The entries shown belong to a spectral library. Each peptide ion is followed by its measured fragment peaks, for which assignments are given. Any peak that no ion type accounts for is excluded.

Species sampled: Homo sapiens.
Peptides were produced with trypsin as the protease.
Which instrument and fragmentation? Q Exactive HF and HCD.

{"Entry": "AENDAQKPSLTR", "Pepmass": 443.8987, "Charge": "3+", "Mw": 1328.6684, "peaks": [[173.092,39.0,"a_2"],[175.118,16.7,"y_1"],[183.076,3.6,"b_2-H2O"],[201.087,16.6,"b_2"],[287.172,5.8,"y_5 2+"],[301.113,11.8,"int NDA"],[351.221,5.3,"y_6 2+"],[389.252,5.0,"y_3"],[406.736,3.9,"y_7-NH3 2+"],[412.150,4.7,"b_4-H2O"],[450.765,7.5,"y_8 2+"],[476.282,8.5,"y_4"],[499.770,3.0,"y_9-NH3 2+"],[508.277,7.3,"y_9 2+"],[556.311,3.3,"y_5-NH3"],[556.785,6.6,"y_10-NH3 2+"],[565.302,23.3,"y_10 2+"],[573.336,100.0,"y_5"],[621.313,3.6,"y_11-NH3 2+"],[629.823,3.7,"y_11 2+"],[701.431,18.8,"y_6"],[829.491,9.4,"y_7"],[900.525,4.0,"y_8"]]}
Conf.: near certain, 99%